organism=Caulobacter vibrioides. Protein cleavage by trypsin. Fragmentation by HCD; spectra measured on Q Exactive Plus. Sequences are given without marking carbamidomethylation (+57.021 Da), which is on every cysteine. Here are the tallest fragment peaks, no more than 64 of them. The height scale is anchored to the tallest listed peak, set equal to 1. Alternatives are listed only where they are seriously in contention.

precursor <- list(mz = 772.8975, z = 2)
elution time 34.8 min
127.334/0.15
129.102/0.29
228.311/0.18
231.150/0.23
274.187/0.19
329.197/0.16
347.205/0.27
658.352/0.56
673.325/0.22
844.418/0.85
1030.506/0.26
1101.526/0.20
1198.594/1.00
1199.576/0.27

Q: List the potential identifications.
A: KAFPAWADASPEVR (99%)

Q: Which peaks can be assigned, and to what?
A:
274.187: y_2
329.197: b_3-H2O
347.205: b_3
658.352: y_6
673.325: y_12++
844.418: y_8
1030.506: y_9
1101.526: y_10
1198.594: y_11